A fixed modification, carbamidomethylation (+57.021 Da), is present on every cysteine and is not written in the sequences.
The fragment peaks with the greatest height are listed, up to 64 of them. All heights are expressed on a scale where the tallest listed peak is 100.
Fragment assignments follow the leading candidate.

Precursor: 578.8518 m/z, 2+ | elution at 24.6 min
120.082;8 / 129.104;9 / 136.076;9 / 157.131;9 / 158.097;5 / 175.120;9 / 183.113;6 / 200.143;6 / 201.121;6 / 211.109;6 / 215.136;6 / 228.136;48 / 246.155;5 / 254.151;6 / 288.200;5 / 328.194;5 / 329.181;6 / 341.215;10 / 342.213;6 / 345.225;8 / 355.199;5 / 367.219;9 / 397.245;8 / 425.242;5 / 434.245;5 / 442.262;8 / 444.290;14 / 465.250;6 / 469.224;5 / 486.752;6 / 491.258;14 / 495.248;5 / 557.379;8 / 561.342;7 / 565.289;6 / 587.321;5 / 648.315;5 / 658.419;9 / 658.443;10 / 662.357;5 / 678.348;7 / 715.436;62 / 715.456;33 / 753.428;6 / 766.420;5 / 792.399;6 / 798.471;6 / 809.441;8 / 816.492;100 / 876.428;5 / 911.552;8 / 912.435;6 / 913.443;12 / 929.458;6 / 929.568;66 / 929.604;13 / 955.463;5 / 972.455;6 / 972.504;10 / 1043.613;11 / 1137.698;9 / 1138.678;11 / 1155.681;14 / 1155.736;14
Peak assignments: 175.120 [y1] | 200.143 [a2] | 211.109 [b2-NH3] | 215.136 [internal-LT] | 228.136 [b2] | 246.155 [y2] | 328.194 [y3-NH3] | 329.181 [internal-NLT] | 341.215 [b3] | 345.225 [y3] | 425.242 [b4-NH3] | 442.262 [b4] | 444.290 [y4] | 557.379 [y5] | 658.419 [y6] | 715.456 [y7] | 798.471 [y8-H2O] | 816.492 [y8] | 911.552 [b9] | 929.568 [y9] | 1043.613 [y10]
Likeliest peptide: LNLTGTLVVAR
ID confidence: 99%
Modifications: none; Explained intensity: 50%; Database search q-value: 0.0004; Observed mass: 1155.689 Da

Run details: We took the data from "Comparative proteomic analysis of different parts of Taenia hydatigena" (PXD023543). The sample originates from Taenia hydatigena. Cyst parts ground in liquid nitrogen with protease inhibitors, centrifuged, filtered; SDS-PAGE, gel bands in-gel digested; nanoLC-MS/MS on LTQ Orbitrap Velos, DDA top 8, HCD; Mascot search against Taenia solium database, iBAQ label-free quantification. The digest was prepared with trypsin.